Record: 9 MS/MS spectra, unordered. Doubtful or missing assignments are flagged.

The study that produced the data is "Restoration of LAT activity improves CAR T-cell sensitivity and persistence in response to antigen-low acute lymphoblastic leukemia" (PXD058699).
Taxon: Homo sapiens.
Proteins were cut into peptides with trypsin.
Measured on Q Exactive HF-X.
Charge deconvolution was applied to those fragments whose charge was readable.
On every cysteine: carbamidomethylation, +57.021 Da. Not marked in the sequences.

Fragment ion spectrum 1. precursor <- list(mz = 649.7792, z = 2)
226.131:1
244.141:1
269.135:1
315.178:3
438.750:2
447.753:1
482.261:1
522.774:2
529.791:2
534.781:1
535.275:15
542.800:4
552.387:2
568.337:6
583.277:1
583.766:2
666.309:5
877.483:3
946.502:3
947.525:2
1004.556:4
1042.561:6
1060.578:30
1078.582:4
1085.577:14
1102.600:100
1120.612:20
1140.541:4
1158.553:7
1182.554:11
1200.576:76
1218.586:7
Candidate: SARHT[Phospho]PARS[Phospho]R
Probability: 85%
Could also be: anything else [15%]
Elemental formula: C45H81N21O20P2
Labelled peaks:
226.131:1 [n/a]
244.141:1 [y2-H3PO4]
269.135:1 [n/a]
315.178:3 [b3]
438.750:2 [n/a]
447.753:1 [n/a]
482.261:1 [n/a]
522.774:2 [n/a]
529.791:2 [n/a]
534.781:1 [n/a]
535.275:15 [b5-H3PO4]
542.800:4 [n/a]
552.387:2 [n/a]
568.337:6 [y5-H3PO4]
583.277:1 [n/a]
583.766:2 [n/a]
666.309:5 [y5]
877.483:3 [n/a]
946.502:3 [n/a]
947.525:2 [n/a]
1004.556:4 [n/a]
1042.561:6 [n/a]
1060.578:30 [n/a]
1078.582:4 [n/a]
1085.577:14 [n/a]
1102.600:100 [n/a]
1120.612:20 [n/a]
1140.541:4 [n/a]
1158.553:7 [n/a]
1182.554:11 [n/a]
1200.576:76 [n/a]
1218.586:7 [n/a]

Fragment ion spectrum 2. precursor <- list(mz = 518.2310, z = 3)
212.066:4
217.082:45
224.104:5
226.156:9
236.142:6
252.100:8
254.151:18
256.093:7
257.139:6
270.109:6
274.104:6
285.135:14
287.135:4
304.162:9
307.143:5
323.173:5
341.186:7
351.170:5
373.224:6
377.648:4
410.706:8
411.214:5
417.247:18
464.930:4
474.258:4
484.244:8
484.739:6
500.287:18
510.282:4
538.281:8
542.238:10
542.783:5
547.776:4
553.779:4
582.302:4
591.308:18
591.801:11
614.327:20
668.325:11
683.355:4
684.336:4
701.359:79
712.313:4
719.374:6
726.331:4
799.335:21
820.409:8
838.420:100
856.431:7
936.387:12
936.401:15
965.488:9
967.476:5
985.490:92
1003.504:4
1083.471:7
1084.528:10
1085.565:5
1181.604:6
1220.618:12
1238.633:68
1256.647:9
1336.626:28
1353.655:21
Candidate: TDGPVFHSNT[Phospho]LER
Probability: 99%
Elemental formula: C63H98N19O25P
Labelled peaks:
212.066:4 [n/a]
217.082:45 [b2]
224.104:5 [n/a]
226.156:9 [n/a]
236.142:6 [n/a]
252.100:8 [n/a]
254.151:18 [GPV internal]
256.093:7 [b3-H2O]
257.139:6 [FH-CO internal]
270.109:6 [DGP internal]
274.104:6 [b3]
285.135:14 [FH internal]
287.135:4 [y2-NH3]
304.162:9 [y2]
307.143:5 [n/a]
323.173:5 [n/a]
341.186:7 [n/a]
351.170:5 [n/a]
373.224:6 [n/a]
377.648:4 [n/a]
410.706:8 [n/a]
411.214:5 [n/a]
417.247:18 [y3]
464.930:4 [n/a]
474.258:4 [n/a]
484.244:8 [n/a]
484.739:6 [n/a]
500.287:18 [y4-H3PO4]
510.282:4 [n/a]
538.281:8 [n/a]
542.238:10 [y8 2+]
542.783:5 [y9-H3PO4 2+]
547.776:4 [n/a]
553.779:4 [n/a]
582.302:4 [n/a]
591.308:18 [y10-H3PO4 2+]
591.801:11 [n/a]
614.327:20 [y5-H3PO4]
668.325:11 [n/a]
683.355:4 [n/a]
684.336:4 [n/a]
701.359:79 [y6-H3PO4]
712.313:4 [y5]
719.374:6 [n/a]
726.331:4 [y12 2+]
799.335:21 [y6]
820.409:8 [n/a]
838.420:100 [y7-H3PO4]
856.431:7 [n/a]
936.387:12 [y7]
936.401:15 [n/a]
965.488:9 [n/a]
967.476:5 [n/a]
985.490:92 [y8-H3PO4]
1003.504:4 [n/a]
1083.471:7 [y8]
1084.528:10 [n/a]
1085.565:5 [n/a]
1181.604:6 [y10-H3PO4]
1220.618:12 [n/a]
1238.633:68 [y11-H3PO4]
1256.647:9 [n/a]
1336.626:28 [y11]
1353.655:21 [y12-H3PO4]

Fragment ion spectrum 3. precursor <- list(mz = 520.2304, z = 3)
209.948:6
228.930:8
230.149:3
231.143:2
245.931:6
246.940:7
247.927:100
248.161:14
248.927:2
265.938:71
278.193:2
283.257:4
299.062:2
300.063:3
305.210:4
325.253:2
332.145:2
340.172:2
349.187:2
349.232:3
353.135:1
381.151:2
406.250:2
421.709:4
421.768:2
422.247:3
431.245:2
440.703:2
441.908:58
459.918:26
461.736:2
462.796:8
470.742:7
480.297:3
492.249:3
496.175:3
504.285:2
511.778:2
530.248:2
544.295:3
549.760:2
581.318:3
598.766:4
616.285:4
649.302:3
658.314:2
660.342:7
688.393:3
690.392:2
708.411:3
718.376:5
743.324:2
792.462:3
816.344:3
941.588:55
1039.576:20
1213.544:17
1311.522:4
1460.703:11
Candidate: RNS[Phospho]LQHHQDDTK
Probability: 90%
Elemental formula: C59H96N23O25P
Labelled peaks:
209.948:6 [n/a]
228.930:8 [n/a]
230.149:3 [y2-H2O]
231.143:2 [n/a]
245.931:6 [n/a]
246.940:7 [n/a]
247.927:100 [n/a]
248.161:14 [y2]
248.927:2 [n/a]
265.938:71 [n/a]
278.193:2 [n/a]
283.257:4 [n/a]
299.062:2 [n/a]
300.063:3 [n/a]
305.210:4 [n/a]
325.253:2 [n/a]
332.145:2 [n/a]
340.172:2 [b3-H3PO4]
349.187:2 [n/a]
349.232:3 [n/a]
353.135:1 [n/a]
381.151:2 [n/a]
406.250:2 [n/a]
421.709:4 [n/a]
421.768:2 [n/a]
422.247:3 [n/a]
431.245:2 [n/a]
440.703:2 [y7 2+]
441.908:58 [n/a]
459.918:26 [n/a]
461.736:2 [n/a]
462.796:8 [n/a]
470.742:7 [n/a]
480.297:3 [n/a]
492.249:3 [b8-H3PO4 2+]
496.175:3 [n/a]
504.285:2 [n/a]
511.778:2 [n/a]
530.248:2 [n/a]
544.295:3 [n/a]
549.760:2 [b9-H3PO4 2+]
581.318:3 [b5-H3PO4]
598.766:4 [n/a]
616.285:4 [n/a]
649.302:3 [n/a]
658.314:2 [n/a]
660.342:7 [n/a]
688.393:3 [n/a]
690.392:2 [n/a]
708.411:3 [n/a]
718.376:5 [b6-H3PO4]
743.324:2 [y6]
792.462:3 [n/a]
816.344:3 [b6]
941.588:55 [n/a]
1039.576:20 [n/a]
1213.544:17 [b10-H3PO4]
1311.522:4 [b10]
1460.703:11 [n/a]

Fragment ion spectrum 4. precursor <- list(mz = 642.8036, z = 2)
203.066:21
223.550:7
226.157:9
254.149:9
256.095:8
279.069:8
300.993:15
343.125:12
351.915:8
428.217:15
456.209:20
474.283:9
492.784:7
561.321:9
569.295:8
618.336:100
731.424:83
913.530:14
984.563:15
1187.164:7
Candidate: SDAS[Phospho]LLGSLWR
Probability: 99%
Elemental formula: C53H86N15O20P
Labelled peaks:
203.066:21 [b2]
223.550:7 [n/a]
226.157:9 [n/a]
254.149:9 [n/a]
256.095:8 [b3-H2O]
279.069:8 [n/a]
300.993:15 [n/a]
343.125:12 [b4-H3PO4]
351.915:8 [n/a]
428.217:15 [n/a]
456.209:20 [b5-H3PO4]
474.283:9 [y3]
492.784:7 [y9-H3PO4 2+]
561.321:9 [y4]
569.295:8 [b6-H3PO4]
618.336:100 [y5]
731.424:83 [y6]
913.530:14 [y8-H3PO4]
984.563:15 [y9-H3PO4]
1187.164:7 [n/a]

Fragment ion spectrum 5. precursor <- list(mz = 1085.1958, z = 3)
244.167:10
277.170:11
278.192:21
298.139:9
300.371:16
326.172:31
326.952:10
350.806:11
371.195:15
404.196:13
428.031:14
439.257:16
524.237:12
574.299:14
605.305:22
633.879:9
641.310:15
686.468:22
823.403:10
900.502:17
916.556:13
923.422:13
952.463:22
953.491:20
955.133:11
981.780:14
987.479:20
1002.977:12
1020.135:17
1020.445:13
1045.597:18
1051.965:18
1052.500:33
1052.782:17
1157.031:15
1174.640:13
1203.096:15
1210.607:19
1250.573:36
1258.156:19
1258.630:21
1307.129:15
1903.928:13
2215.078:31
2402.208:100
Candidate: VSEPVEIGIQVTPDEDDHLLS[Phospho]PTKGICPK
Probability: 90%
Elemental formula: C138H226N35O51PS
Labelled peaks:
244.167:10 [y2]
277.170:11 [n/a]
278.192:21 [n/a]
298.139:9 [b3-H2O]
300.371:16 [n/a]
326.172:31 [n/a]
326.952:10 [n/a]
350.806:11 [n/a]
371.195:15 [n/a]
404.196:13 [y3]
428.031:14 [n/a]
439.257:16 [n/a]
524.237:12 [n/a]
574.299:14 [y5]
605.305:22 [n/a]
633.879:9 [n/a]
641.310:15 [b6]
686.468:22 [n/a]
823.403:10 [n/a]
900.502:17 [y8]
916.556:13 [n/a]
923.422:13 [n/a]
952.463:22 [y17-H3PO4 2+]
953.491:20 [n/a]
955.133:11 [n/a]
981.780:14 [n/a]
987.479:20 [n/a]
1002.977:12 [y18-H3PO4 2+]
1020.135:17 [n/a]
1020.445:13 [n/a]
1045.597:18 [n/a]
1051.965:18 [y18 2+]
1052.500:33 [y19-H3PO4 2+]
1052.782:17 [n/a]
1157.031:15 [y20-NH3 2+]
1174.640:13 [n/a]
1203.096:15 [n/a]
1210.607:19 [n/a]
1250.573:36 [y22 2+]
1258.156:19 [y23-H3PO4 2+]
1258.630:21 [n/a]
1307.129:15 [y23 2+]
1903.928:13 [y17-H3PO4]
2215.078:31 [n/a]
2402.208:100 [y22-H3PO4]

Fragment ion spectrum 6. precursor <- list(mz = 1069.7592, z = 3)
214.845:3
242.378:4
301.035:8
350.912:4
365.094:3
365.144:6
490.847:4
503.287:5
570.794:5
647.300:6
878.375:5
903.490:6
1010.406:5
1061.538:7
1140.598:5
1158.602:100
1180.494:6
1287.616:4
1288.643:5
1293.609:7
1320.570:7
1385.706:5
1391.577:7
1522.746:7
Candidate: DPAEPETVPDGET[Phospho]PEDENPTEEGADNSSAK
Probability: 20%
Could also be: DPAEPET[Phospho]VPDGETPEDENPTEEGADNSSAK [15%]; DPAEPETVPDGETPEDENPTEEGADNSS[Phospho]AK [5%]; DPAEPETVPDGETPEDENPT[Phospho]EEGADNSSAK [5%]; anything else [55%]
The fragments leave the site open.
Labelled peaks for the first candidate:
214.845:3 [n/a]
242.378:4 [n/a]
301.035:8 [n/a]
350.912:4 [n/a]
365.094:3 [n/a]
365.144:6 [n/a]
490.847:4 [n/a]
503.287:5 [n/a]
570.794:5 [n/a]
647.300:6 [n/a]
878.375:5 [y9]
903.490:6 [n/a]
1010.406:5 [n/a]
1061.538:7 [n/a]
1140.598:5 [n/a]
1158.602:100 [n/a]
1180.494:6 [n/a]
1287.616:4 [n/a]
1288.643:5 [n/a]
1293.609:7 [n/a]
1320.570:7 [b13-H3PO4]
1385.706:5 [n/a]
1391.577:7 [n/a]
1522.746:7 [n/a]

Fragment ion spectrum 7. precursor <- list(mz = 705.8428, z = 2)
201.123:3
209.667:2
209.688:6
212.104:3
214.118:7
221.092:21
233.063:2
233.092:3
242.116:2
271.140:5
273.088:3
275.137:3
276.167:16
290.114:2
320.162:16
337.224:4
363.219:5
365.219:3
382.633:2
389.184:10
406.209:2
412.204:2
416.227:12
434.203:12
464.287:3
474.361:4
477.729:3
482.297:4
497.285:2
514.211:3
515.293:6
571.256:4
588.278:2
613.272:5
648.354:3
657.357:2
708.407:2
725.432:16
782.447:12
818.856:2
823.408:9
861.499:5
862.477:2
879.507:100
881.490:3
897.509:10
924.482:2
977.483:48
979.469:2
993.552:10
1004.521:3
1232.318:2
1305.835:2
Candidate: YGVNPGPIVGT[Phospho]TR
Probability: 85%
Could also be: YGVNPGPIVGTT[Phospho]R [15%]
The fragments leave the site open.
Elemental formula: C59H96N17O21P
Labelled peaks for the first candidate:
201.123:3 [n/a]
209.667:2 [n/a]
209.688:6 [n/a]
212.104:3 [NP internal]
214.118:7 [VN internal]
221.092:21 [b2]
233.063:2 [n/a]
233.092:3 [n/a]
242.116:2 [n/a]
271.140:5 [GVN internal]
273.088:3 [n/a]
275.137:3 [n/a]
276.167:16 [y2]
290.114:2 [n/a]
320.162:16 [b3]
337.224:4 [n/a]
363.219:5 [y7-H3PO4 2+]
365.219:3 [PGPI internal]
382.633:2 [n/a]
389.184:10 [n/a]
406.209:2 [a4]
412.204:2 [y7 2+]
416.227:12 [y4-H3PO4]
434.203:12 [b4]
464.287:3 [PGPIV internal]
474.361:4 [n/a]
477.729:3 [n/a]
482.297:4 [n/a]
497.285:2 [n/a]
514.211:3 [n/a]
515.293:6 [y5-H3PO4]
571.256:4 [b6-NH3]
588.278:2 [b6]
613.272:5 [y5]
648.354:3 [n/a]
657.357:2 [n/a]
708.407:2 [n/a]
725.432:16 [y7-H3PO4]
782.447:12 [y8-H3PO4]
818.856:2 [n/a]
823.408:9 [y7]
861.499:5 [n/a]
862.477:2 [n/a]
879.507:100 [y9-H3PO4]
881.490:3 [n/a]
897.509:10 [n/a]
924.482:2 [n/a]
977.483:48 [y9]
979.469:2 [n/a]
993.552:10 [y10-H3PO4]
1004.521:3 [n/a]
1232.318:2 [n/a]
1305.835:2 [n/a]

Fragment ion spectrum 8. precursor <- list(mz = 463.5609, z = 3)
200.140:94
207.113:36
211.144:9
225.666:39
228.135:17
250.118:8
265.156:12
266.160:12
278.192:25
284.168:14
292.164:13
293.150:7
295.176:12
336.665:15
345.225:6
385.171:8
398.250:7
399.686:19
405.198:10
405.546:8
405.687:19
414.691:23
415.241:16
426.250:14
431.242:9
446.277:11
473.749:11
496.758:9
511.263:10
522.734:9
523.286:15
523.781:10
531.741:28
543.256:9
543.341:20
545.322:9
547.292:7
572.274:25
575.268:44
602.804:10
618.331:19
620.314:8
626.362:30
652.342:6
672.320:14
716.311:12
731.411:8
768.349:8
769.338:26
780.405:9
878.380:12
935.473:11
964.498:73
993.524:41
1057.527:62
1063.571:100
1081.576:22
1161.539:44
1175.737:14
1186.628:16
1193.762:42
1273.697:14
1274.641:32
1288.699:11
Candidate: NLVSRT[Phospho]PEQHK
Probability: 80%
Could also be: NLVS[Phospho]RTPEQHK [5%]
The fragments leave the site open.
Labelled peaks for the first candidate:
200.140:94 [a2]
207.113:36 [n/a]
211.144:9 [n/a]
225.666:39 [n/a]
228.135:17 [b2]
250.118:8 [n/a]
265.156:12 [n/a]
266.160:12 [y2-H2O]
278.192:25 [n/a]
284.168:14 [y2]
292.164:13 [n/a]
293.150:7 [n/a]
295.176:12 [n/a]
336.665:15 [n/a]
345.225:6 [n/a]
385.171:8 [n/a]
398.250:7 [n/a]
399.686:19 [n/a]
405.198:10 [n/a]
405.546:8 [n/a]
405.687:19 [n/a]
414.691:23 [n/a]
415.241:16 [n/a]
426.250:14 [n/a]
431.242:9 [n/a]
446.277:11 [n/a]
473.749:11 [n/a]
496.758:9 [n/a]
511.263:10 [n/a]
522.734:9 [y8-H2O 2+]
523.286:15 [n/a]
523.781:10 [n/a]
531.741:28 [y8 2+]
543.256:9 [n/a]
543.341:20 [n/a]
545.322:9 [n/a]
547.292:7 [n/a]
572.274:25 [y9-H2O 2+]
575.268:44 [n/a]
602.804:10 [n/a]
618.331:19 [n/a]
620.314:8 [y5-H2O]
626.362:30 [n/a]
652.342:6 [n/a]
672.320:14 [n/a]
716.311:12 [n/a]
731.411:8 [n/a]
768.349:8 [n/a]
769.338:26 [n/a]
780.405:9 [n/a]
878.380:12 [n/a]
935.473:11 [n/a]
964.498:73 [y8-H3PO4]
993.524:41 [n/a]
1057.527:62 [n/a]
1063.571:100 [y9-H3PO4]
1081.576:22 [n/a]
1161.539:44 [y9]
1175.737:14 [n/a]
1186.628:16 [n/a]
1193.762:42 [n/a]
1273.697:14 [n/a]
1274.641:32 [y10]
1288.699:11 [n/a]

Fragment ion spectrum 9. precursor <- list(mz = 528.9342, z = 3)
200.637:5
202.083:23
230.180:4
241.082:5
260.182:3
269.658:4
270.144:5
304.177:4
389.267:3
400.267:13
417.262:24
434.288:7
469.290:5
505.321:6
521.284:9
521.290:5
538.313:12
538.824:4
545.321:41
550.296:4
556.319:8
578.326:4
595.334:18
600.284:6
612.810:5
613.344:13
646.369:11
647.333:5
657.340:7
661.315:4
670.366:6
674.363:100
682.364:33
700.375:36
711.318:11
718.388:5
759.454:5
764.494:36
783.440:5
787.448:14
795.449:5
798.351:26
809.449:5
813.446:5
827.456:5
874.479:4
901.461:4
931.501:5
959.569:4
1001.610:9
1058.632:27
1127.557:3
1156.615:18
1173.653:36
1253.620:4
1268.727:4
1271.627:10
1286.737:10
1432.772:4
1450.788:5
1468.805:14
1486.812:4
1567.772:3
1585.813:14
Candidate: RFIQELSGSS[Phospho]PKR
Probability: 95%
Elemental formula: C65H110N21O23P
Labelled peaks:
200.637:5 [y3 2+]
202.083:23 [n/a]
230.180:4 [n/a]
241.082:5 [n/a]
260.182:3 [n/a]
269.658:4 [n/a]
270.144:5 [n/a]
304.177:4 [b2]
389.267:3 [a3]
400.267:13 [y3]
417.262:24 [b3]
434.288:7 [n/a]
469.290:5 [y4-H3PO4]
505.321:6 [n/a]
521.284:9 [n/a]
521.290:5 [n/a]
538.313:12 [n/a]
538.824:4 [n/a]
545.321:41 [b4]
550.296:4 [n/a]
556.319:8 [y5-H3PO4]
578.326:4 [n/a]
595.334:18 [n/a]
600.284:6 [n/a]
612.810:5 [n/a]
613.344:13 [y6-H3PO4]
646.369:11 [a5]
647.333:5 [n/a]
657.340:7 [b5-NH3]
661.315:4 [n/a]
670.366:6 [n/a]
674.363:100 [b5]
682.364:33 [n/a]
700.375:36 [y7-H3PO4]
711.318:11 [y6]
718.388:5 [n/a]
759.454:5 [a6]
764.494:36 [n/a]
783.440:5 [n/a]
787.448:14 [b6]
795.449:5 [n/a]
798.351:26 [y7]
809.449:5 [n/a]
813.446:5 [n/a]
827.456:5 [n/a]
874.479:4 [b7]
901.461:4 [n/a]
931.501:5 [b8]
959.569:4 [n/a]
1001.610:9 [n/a]
1058.632:27 [n/a]
1127.557:3 [n/a]
1156.615:18 [n/a]
1173.653:36 [n/a]
1253.620:4 [n/a]
1268.727:4 [n/a]
1271.627:10 [n/a]
1286.737:10 [n/a]
1432.772:4 [n/a]
1450.788:5 [n/a]
1468.805:14 [n/a]
1486.812:4 [n/a]
1567.772:3 [n/a]
1585.813:14 [n/a]